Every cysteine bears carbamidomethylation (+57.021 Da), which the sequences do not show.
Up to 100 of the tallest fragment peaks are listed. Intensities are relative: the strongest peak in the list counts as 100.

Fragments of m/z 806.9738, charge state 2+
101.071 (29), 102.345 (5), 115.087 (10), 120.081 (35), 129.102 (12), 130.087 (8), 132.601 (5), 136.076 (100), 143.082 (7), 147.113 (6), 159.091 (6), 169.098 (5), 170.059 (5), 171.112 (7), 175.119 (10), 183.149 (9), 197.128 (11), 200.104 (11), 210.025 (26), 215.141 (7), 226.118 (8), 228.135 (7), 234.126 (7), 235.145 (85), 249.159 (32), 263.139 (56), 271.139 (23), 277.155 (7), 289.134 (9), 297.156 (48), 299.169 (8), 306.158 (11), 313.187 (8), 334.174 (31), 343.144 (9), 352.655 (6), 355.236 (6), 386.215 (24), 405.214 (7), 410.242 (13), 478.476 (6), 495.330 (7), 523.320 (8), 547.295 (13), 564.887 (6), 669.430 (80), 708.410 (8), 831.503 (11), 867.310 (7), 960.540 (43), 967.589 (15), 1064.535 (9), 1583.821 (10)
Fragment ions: Imm-Q 101.071, AA-CO internal 115.087, y1-H2O 129.102, y1-NH3 130.087, Imm-Y 136.076, AA internal 143.082, y1 147.113, PA internal 169.098, VA internal 171.112, AQ internal 200.104, a2 235.145, b2 263.139, AAQ internal 271.139, PAQ internal 297.156, QLG internal 299.169, AQL internal 313.187, b3 334.174, QLL internal 355.236, b4 405.214, QLPA internal 410.242, PAQLL internal 523.320, y6 669.430, y9 967.589
Top candidate: YVAAQLGQLPAQLLK
Estimated probability: 0.80
Alternative assignments: none close

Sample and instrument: Biological source: Mus musculus. Digestion enzyme: trypsin. Run on Q Exactive HF.